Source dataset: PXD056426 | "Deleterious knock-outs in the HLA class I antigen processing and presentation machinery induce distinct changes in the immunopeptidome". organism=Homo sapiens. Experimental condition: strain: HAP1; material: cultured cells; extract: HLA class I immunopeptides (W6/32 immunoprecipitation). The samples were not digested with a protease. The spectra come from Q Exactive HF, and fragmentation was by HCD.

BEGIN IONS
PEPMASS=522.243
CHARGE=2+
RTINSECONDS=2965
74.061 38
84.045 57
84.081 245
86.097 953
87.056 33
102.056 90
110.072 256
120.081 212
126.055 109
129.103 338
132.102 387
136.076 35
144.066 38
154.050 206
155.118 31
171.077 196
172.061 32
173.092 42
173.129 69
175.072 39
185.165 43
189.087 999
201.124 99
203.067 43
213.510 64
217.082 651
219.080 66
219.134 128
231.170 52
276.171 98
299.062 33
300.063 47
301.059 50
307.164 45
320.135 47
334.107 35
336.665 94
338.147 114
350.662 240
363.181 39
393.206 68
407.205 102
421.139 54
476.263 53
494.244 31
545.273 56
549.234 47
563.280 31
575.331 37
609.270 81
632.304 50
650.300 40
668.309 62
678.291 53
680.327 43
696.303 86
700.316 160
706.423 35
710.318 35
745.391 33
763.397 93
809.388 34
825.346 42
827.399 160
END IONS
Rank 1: SEFKAM[+15.9949]DSI
Conf.: 99%
Lower-ranked matches: n/a
PTMs: oxidation on M6
Molecular formula: C44H70N10O17S
Calculated mass: 1042.4641 Da
Matched intensity: 59%
Backbone bonds with an ion: 6 of 8
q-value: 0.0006
Protein: Catenin alpha-1 (CTNNA1, P35221)
Observed mass: 1042.471 Da
Residues whose order the peaks leave open: S1-E2, K4-A5
Fragment annotation:
imm E-H2O: 84.045
imm K-NH3: 84.081
imm L/I: 86.097
imm E: 102.056
imm F: 120.081
y1: 132.102
internal-DS-CO: 175.072
a2: 189.087
y2-H2O: 201.124
internal-DS: 203.067
b2: 217.082
internal-AM[+15.9949]: 219.080
y2: 219.134
internal-FK: 276.171
internal-AM[+15.9949]D: 334.107
internal-AM[+15.9949]DS: 421.139
internal-FKAM[+15.9949]: 494.244
b5-H2O: 545.273
b5: 563.280
y6: 680.327
b6: 710.318
y7-CH4SO: 763.397
y7-H2O: 809.388
b7: 825.346
y7: 827.399